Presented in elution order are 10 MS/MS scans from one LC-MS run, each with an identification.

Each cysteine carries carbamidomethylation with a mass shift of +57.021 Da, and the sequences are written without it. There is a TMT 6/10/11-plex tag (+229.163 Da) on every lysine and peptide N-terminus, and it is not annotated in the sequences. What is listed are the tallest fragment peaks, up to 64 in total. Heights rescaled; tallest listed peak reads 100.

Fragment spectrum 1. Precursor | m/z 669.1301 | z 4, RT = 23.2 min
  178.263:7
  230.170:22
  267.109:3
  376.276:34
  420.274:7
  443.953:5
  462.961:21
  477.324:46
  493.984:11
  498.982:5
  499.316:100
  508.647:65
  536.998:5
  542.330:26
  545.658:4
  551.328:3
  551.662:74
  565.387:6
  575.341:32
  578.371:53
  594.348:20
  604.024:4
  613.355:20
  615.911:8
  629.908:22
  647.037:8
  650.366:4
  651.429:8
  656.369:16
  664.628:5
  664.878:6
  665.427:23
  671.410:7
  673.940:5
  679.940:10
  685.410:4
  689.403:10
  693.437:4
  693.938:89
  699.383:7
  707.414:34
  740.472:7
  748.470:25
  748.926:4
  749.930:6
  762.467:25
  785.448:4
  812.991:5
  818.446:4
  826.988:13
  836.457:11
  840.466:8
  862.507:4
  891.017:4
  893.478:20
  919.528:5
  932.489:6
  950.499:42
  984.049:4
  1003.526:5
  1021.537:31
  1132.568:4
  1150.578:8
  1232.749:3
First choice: KKGQEAGHEAGGEETTK 0.99
Precursor mass error: +0.3 ppm
Order not fixed by the main ion series: K1-Q4
Ion assignments:
| m/z | ion |
|---|---|
| 230.170 | intact tag |
| 267.109 | int(HE) |
| 376.276 | y1 |
| 420.274 | b5^3 |
| 443.953 | b6^3 |
| 462.961 | b7^3 |
| 477.324 | y2 |
| 508.647 | b8^3 |
| 551.662 | b9^3 |
| 565.387 | b4^2 |
| 575.341 | b10^3 |
| 578.371 | y3 |
| 594.348 | b11^3 |
| 613.355 | b12^3 |
| 629.908 | b5^2 |
| 656.369 | b13^3 |
| 664.628 | precursor-18^4 |
| 664.878 | precursor-17^4 |
| 665.427 | b6^2 |
| 689.403 | y4-18 |
| 693.938 | b7^2 |
| 699.383 | b14^3 |
| 707.414 | y4 |
| 762.467 | b8^2 |
| 818.446 | y5-18 |
| 826.988 | b9^2 |
| 836.457 | y5 |
| 862.507 | b10^2 |
| 891.017 | b11^2 |
| 893.478 | y6 |
| 919.528 | b12^2 |
| 932.489 | y7-18 |
| 950.499 | y7 |
| 984.049 | b13^2 |
| 1003.526 | y8-18 |
| 1021.537 | y8 |
| 1132.568 | y9-18 |
| 1150.578 | y9 |

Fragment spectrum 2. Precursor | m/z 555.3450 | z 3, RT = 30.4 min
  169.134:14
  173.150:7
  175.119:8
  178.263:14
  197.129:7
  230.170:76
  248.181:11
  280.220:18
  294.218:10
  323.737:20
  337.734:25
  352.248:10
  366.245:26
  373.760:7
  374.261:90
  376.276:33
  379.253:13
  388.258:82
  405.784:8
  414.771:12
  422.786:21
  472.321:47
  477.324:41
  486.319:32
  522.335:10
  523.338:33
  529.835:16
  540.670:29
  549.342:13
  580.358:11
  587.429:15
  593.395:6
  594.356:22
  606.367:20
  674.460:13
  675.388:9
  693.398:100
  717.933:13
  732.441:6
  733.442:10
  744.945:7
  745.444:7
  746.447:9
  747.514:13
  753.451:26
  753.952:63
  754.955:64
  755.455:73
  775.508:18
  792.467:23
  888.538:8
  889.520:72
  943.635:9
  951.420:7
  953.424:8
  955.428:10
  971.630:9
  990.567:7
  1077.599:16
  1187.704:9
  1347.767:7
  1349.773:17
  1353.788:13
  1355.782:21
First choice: KSTPVSETK 0.99
Precursor mass error: +0.4 ppm
Order not fixed by the main ion series: none
Ion assignments:
| m/z | ion |
|---|---|
| 169.134 | int(PV-28) |
| 197.129 | int(PV) |
| 230.170 | intact tag |
| 294.218 | b1^2 |
| 337.734 | b2^2 |
| 376.276 | y1 |
| 379.253 | b3-18^2 |
| 388.258 | b3^2 |
| 477.324 | y2 |
| 486.319 | b5^2 |
| 529.835 | b6^2 |
| 549.342 | precursor-18^3 |
| 587.429 | b1 |
| 594.356 | b7^2 |
| 606.367 | y3 |
| 674.460 | b2 |
| 675.388 | y4-18 |
| 693.398 | y4 |
| 747.514 | a3 |
| 775.508 | b3 |
| 792.467 | y5 |
| 889.520 | y6 |
| 943.635 | a5 |
| 971.630 | b5 |
| 990.567 | y7 |
| 1077.599 | y8 |
| 1187.704 | b7 |

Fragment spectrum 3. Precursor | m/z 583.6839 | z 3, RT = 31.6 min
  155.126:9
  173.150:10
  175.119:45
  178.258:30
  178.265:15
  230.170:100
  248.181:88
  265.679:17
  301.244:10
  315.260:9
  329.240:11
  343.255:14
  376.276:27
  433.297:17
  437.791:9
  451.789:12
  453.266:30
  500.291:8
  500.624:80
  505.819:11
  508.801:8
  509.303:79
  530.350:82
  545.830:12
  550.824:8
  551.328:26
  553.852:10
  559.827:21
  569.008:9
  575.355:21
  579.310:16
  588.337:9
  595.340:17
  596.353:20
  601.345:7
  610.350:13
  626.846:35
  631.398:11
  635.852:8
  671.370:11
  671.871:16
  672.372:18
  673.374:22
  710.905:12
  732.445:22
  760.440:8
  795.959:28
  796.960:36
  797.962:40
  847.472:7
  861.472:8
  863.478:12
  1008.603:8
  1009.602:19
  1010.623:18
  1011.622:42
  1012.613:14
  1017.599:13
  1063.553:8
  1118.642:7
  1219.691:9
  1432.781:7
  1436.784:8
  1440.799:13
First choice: VKSEDTTPGK 0.99
Precursor mass error: +0.6 ppm
Order not fixed by the main ion series: S3-E4
Ion assignments:
| m/z | ion |
|---|---|
| 230.170 | intact tag |
| 265.679 | y3^2 |
| 301.244 | a1 |
| 329.240 | b1 |
| 376.276 | y1 |
| 433.297 | y2 |
| 451.789 | b4^2 |
| 509.303 | b5^2 |
| 530.350 | y3 |
| 550.824 | b6-18^2 |
| 559.827 | b6^2 |
| 601.345 | b7-18^2 |
| 610.350 | b7^2 |
| 631.398 | y4 |
| 710.905 | y9^2 |
| 732.445 | y5 |
| 847.472 | y6 |
| 1017.599 | b5 |
| 1063.553 | y8 |
| 1118.642 | b6 |
| 1219.691 | b7 |

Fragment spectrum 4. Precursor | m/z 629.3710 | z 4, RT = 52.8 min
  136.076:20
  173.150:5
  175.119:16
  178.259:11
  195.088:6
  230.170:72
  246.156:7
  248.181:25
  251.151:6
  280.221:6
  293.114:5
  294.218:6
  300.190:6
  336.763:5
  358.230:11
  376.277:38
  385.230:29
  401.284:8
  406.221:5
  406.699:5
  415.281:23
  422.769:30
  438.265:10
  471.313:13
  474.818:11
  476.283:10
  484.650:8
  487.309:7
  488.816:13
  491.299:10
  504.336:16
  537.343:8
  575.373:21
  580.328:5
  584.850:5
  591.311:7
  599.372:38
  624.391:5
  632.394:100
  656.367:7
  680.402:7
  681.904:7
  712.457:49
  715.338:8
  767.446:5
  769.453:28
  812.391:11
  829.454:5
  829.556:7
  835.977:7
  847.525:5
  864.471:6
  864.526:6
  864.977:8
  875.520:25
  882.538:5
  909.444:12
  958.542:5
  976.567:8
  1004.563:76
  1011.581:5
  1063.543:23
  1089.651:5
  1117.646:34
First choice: KAADHLKPFLDDSTLR 0.90
Precursor mass error: -1.0 ppm
Order not fixed by the main ion series: A2-D4, L6-K7, P8-D11, S13-L15
Ion assignments:
| m/z | ion |
|---|---|
| 175.119 | y1 |
| 230.170 | intact tag |
| 294.218 | b1^2 |
| 422.769 | b4^2 |
| 476.283 | y4 |
| 484.650 | b7^3 |
| 491.299 | b5^2 |
| 591.311 | y5 |
| 680.402 | b12^3 |
| 767.446 | y11^2 |
| 835.977 | y12^2 |
| 1011.581 | b12-17^2 |
| 1063.543 | y9 |

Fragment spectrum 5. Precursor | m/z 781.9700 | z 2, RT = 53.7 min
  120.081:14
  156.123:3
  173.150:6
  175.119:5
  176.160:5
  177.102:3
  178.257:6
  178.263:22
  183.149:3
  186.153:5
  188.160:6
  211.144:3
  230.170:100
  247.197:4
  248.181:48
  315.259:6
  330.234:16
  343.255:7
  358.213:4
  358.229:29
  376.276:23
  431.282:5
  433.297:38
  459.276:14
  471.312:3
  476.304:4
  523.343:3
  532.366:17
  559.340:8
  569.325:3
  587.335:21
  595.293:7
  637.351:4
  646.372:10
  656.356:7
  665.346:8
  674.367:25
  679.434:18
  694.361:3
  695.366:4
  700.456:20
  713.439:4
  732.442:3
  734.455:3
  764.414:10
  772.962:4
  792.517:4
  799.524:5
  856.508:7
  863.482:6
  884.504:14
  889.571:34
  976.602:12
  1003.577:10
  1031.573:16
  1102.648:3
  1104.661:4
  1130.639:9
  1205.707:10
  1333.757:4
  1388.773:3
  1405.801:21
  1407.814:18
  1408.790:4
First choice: QTQSPLFVGK 0.99
Precursor mass error: +1.3 ppm
Order not fixed by the main ion series: none
Ion assignments:
| m/z | ion |
|---|---|
| 120.081 | immonium F |
| 183.149 | int(PL-28) |
| 211.144 | int(PL) |
| 230.170 | intact tag |
| 330.234 | a1 |
| 358.213 | int(PLF) |
| 358.229 | b1 |
| 376.276 | y1 |
| 431.282 | a2 |
| 433.297 | y2 |
| 459.276 | b2 |
| 532.366 | y3 |
| 559.340 | a3 |
| 569.325 | b3-18 |
| 587.335 | b3 |
| 646.372 | a4 |
| 656.356 | b4-18 |
| 674.367 | b4 |
| 679.434 | y4 |
| 772.962 | precursor-18^2 |
| 792.517 | y5 |
| 856.508 | a6 |
| 884.504 | b6 |
| 889.571 | y6 |
| 976.602 | y7 |
| 1003.577 | a7 |
| 1031.573 | b7 |
| 1102.648 | a8 |
| 1104.661 | y8 |
| 1130.639 | b8 |
| 1205.707 | y9 |

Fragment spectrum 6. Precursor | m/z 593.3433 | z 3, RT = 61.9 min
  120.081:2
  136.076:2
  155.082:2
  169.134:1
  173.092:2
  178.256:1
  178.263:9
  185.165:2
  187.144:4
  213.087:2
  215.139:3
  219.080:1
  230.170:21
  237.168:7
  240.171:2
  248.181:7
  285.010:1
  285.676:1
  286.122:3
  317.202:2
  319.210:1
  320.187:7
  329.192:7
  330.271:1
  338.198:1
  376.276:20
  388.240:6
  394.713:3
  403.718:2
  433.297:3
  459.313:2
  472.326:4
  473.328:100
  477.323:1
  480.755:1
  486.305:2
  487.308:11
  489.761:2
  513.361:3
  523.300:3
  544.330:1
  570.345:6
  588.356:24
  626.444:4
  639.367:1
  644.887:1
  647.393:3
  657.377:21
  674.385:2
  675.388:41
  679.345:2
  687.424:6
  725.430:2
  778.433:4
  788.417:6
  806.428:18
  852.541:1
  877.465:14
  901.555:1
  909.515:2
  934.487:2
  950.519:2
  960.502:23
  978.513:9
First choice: SAVTSMATLVDPK 0.99
Precursor mass error: +1.1 ppm
Order not fixed by the main ion series: V10-D11
Ion assignments:
| m/z | ion |
|---|---|
| 155.082 | int(AT-18) |
| 173.092 | int(AT) |
| 187.144 | int(TL-28) |
| 213.087 | int(DP) |
| 215.139 | int(TL) |
| 219.080 | int(SM) |
| 230.170 | intact tag |
| 237.168 | y2^2 |
| 285.676 | y3-18^2 |
| 317.202 | b1 |
| 376.276 | y1 |
| 388.240 | b2 |
| 459.313 | a3 |
| 473.328 | y2 |
| 487.308 | b3 |
| 570.345 | b4-18 |
| 588.356 | b4 |
| 647.393 | a5 |
| 657.377 | b5-18 |
| 675.388 | b5 |
| 687.424 | y4 |
| 778.433 | a6 |
| 788.417 | b6-18 |
| 806.428 | b6 |
| 877.465 | b7 |
| 901.555 | y6 |
| 950.519 | a8 |
| 960.502 | b8-18 |
| 978.513 | b8 |

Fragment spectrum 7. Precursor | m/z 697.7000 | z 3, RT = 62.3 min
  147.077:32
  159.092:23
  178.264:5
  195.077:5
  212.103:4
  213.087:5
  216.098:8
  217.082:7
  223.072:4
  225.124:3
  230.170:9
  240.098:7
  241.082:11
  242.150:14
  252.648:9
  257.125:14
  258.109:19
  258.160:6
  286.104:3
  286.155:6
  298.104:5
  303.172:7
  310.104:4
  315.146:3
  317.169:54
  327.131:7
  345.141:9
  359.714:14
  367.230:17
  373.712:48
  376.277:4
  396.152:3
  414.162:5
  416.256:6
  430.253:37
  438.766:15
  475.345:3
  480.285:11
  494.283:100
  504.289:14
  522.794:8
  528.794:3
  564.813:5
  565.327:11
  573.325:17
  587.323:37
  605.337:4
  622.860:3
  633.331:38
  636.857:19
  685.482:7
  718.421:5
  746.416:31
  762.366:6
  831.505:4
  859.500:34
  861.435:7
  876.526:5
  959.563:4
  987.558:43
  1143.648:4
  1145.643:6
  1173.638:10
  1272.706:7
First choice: HHEILQWVLQTDSQQ 0.99
Precursor mass error: +1.6 ppm
Order not fixed by the main ion series: L9-Q14
Ion assignments:
| m/z | ion |
|---|---|
| 147.077 | y1 |
| 159.092 | immonium W |
| 216.098 | int(SQ) |
| 217.082 | int(TD) |
| 230.170 | intact tag |
| 242.150 | int(LQ) |
| 252.648 | b2^2 |
| 257.125 | y2-18 |
| 258.109 | y2-17 |
| 258.160 | int(WV-28) |
| 286.155 | int(WV) |
| 315.146 | int(QW) |
| 317.169 | b3^2 |
| 345.141 | y3-17 |
| 367.230 | b1 |
| 373.712 | b4^2 |
| 430.253 | b5^2 |
| 494.283 | b6^2 |
| 504.289 | b2 |
| 587.323 | b7^2 |
| 605.337 | a3 |
| 633.331 | b3 |
| 636.857 | b8^2 |
| 718.421 | a4 |
| 746.416 | b4 |
| 831.505 | a5 |
| 859.500 | b5 |
| 959.563 | a6 |
| 987.558 | b6 |
| 1145.643 | a7 |
| 1173.638 | b7 |
| 1272.706 | b8 |

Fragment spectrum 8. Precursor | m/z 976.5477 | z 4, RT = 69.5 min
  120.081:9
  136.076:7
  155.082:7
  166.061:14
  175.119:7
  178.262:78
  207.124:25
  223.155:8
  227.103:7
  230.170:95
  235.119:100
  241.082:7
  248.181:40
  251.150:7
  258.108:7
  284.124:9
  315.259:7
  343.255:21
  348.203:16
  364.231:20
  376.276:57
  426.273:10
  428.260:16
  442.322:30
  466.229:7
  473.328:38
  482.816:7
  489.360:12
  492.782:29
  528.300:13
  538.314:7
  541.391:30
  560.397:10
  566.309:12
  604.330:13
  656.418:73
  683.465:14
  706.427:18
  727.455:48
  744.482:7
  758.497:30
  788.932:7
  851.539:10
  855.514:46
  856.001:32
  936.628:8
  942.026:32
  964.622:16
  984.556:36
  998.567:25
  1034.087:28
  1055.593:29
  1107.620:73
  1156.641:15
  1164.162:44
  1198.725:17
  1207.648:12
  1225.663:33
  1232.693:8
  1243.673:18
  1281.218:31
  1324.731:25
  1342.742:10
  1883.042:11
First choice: IVVDAQEATSVPHIFAIGDVAEGRPELTPTAIK 0.99
Precursor mass error: +1.5 ppm
Order not fixed by the main ion series: G18-D19, V20-E22, G23-R24, P25-T28, P29-T30
Ion assignments:
| m/z | ion |
|---|---|
| 120.081 | immonium F |
| 207.124 | int(PH-28) |
| 223.155 | int(HI-28) |
| 227.103 | int(PE) |
| 230.170 | intact tag |
| 235.119 | int(PH) |
| 251.150 | int(HI) |
| 258.108 | int(QE) |
| 315.259 | a1 |
| 343.255 | b1 |
| 348.203 | int(PHI) |
| 376.276 | y1 |
| 442.322 | b2 |
| 489.360 | y2 |
| 541.391 | b3 |
| 560.397 | y3 |
| 566.309 | int(PHIFA) |
| 656.418 | b4 |
| 706.427 | y11^2 |
| 727.455 | b5 |
| 758.497 | y5 |
| 788.932 | b13^2 |
| 855.514 | b6 |
| 856.001 | y14^2 |
| 942.026 | y16^2 |
| 984.556 | b7 |
| 998.567 | y17^2 |
| 1034.087 | y18^2 |
| 1055.593 | b8 |
| 1107.620 | y19^2 |
| 1156.641 | b9 |
| 1164.162 | y20^2 |
| 1198.725 | y9 |
| 1225.663 | b10-18 |
| 1232.693 | y21^2 |
| 1243.673 | b10 |
| 1281.218 | y22^2 |
| 1324.731 | b11-18 |
| 1342.742 | b11 |
| 1883.042 | y16 |

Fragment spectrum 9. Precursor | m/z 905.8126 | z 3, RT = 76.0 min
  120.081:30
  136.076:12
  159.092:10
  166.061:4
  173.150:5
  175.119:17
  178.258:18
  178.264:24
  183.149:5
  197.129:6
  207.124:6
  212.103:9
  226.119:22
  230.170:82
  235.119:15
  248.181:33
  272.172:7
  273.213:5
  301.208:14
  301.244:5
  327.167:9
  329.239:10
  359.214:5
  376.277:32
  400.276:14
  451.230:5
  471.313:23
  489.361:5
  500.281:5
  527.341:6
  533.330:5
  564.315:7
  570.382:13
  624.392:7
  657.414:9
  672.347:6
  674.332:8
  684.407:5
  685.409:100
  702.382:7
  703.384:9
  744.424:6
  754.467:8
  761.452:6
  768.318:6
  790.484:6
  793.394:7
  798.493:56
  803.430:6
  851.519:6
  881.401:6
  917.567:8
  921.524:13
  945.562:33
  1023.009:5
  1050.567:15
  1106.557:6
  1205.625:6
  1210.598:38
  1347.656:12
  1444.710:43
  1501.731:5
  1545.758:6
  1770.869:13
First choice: AVAVDLFPQTPHCEMLILFER 0.99
Precursor mass error: +1.2 ppm
Order not fixed by the main ion series: P8-Q9, F19-E20
Ion assignments:
| m/z | ion |
|---|---|
| 120.081 | immonium F |
| 175.119 | y1 |
| 207.124 | int(PH-28) |
| 226.119 | y3^2 |
| 230.170 | intact tag |
| 235.119 | int(PH) |
| 273.213 | a1 |
| 301.208 | b1 |
| 327.167 | int(PQT) |
| 400.276 | b2 |
| 451.230 | y3 |
| 471.313 | b3 |
| 564.315 | y4 |
| 570.382 | b4 |
| 657.414 | a5 |
| 674.332 | y10^2 |
| 685.409 | b5 |
| 768.318 | int(PHCEML) |
| 790.484 | y6 |
| 798.493 | b6 |
| 917.567 | a7 |
| 921.524 | y7 |
| 945.562 | b7 |
| 1050.567 | y8 |
| 1210.598 | y9 |
| 1347.656 | y10 |
| 1444.710 | y11 |
| 1545.758 | y12 |
| 1770.869 | y14 |

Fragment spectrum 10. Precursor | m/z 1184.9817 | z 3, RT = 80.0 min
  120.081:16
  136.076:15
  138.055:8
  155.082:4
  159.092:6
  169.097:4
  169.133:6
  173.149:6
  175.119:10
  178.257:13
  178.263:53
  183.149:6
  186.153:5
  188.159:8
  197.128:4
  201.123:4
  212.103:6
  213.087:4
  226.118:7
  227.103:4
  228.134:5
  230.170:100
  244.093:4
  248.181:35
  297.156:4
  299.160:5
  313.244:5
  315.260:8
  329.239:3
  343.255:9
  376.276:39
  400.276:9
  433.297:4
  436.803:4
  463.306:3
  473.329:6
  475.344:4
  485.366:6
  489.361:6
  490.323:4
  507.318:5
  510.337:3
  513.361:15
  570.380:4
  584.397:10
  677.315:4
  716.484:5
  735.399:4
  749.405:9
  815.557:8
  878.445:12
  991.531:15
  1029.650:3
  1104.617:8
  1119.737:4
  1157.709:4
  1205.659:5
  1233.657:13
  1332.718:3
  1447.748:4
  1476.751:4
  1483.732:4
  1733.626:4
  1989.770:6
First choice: LGLAPQIQDLYGKVDFTEEEINNMK 0.90
Precursor mass error: +2.2 ppm
Order not fixed by the main ion series: P5-D15, F16-I21
Ion assignments:
| m/z | ion |
|---|---|
| 120.081 | immonium F |
| 136.076 | immonium Y |
| 230.170 | intact tag |
| 297.156 | int(APQ) |
| 315.260 | a1 |
| 343.255 | b1 |
| 376.276 | y1 |
| 400.276 | b2 |
| 485.366 | a3 |
| 507.318 | y2 |
| 513.361 | b3 |
| 584.397 | b4 |
| 735.399 | y4 |
| 1476.751 | y21-17^2 |
| 1483.732 | y10 |

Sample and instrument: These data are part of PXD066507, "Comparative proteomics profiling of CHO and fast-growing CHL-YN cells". In terms of species, the sample is from Cricetulus griseus. The study compares the proteomes of antibody-producing Chinese hamster lung (CHL-YN) cells, antibody-producing CHO-K1 cells and Chinese hamster lung tissue. The aim is to find which features of the fast-growing CHL-YN host come from the tissue and which are unique to the cell line. Biological triplicates of each group were TMT10plex-labelled, pooled and fractionated into 24 fractions, so each run holds all groups. Proteolysis: trypsin. The instrument was Orbitrap Fusion Lumos, and the fragmentation method was HCD.